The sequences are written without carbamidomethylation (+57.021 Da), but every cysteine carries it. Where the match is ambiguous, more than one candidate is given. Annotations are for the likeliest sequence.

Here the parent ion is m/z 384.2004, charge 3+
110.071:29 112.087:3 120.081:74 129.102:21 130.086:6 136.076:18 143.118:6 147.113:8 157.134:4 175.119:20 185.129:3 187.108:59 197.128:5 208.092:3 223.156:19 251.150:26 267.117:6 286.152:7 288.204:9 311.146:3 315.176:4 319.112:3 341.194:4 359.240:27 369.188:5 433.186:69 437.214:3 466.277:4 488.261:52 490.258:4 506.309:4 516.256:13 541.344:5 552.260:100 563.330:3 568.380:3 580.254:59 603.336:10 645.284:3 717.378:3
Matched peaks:
| m/z | ion |
|---|---|
| 112.087 | R-NH3 immonium |
| 120.081 | b2-H2O++ |
| 175.119 | y1+ |
| 288.204 | y2+ |
| 359.240 | y3+ |
| 506.309 | y4+ |
| 563.330 | y5+ |
| 645.284 | b6+ |
Possible peptides:
1. KQESDGFAIR - 99%
Elemental formula: C49H79N15O17 | Calculated monoisotopic mass: 1149.5778 Da | Precursor error: +1.3 ppm | Bonds covered: 5 of 9 | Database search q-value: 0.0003 | Precursor neutral mass: 1149.579 Da | Order taken from the database: K1-D5

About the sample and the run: The protease here was trypsin. Data were collected on Orbitrap Exploris 480.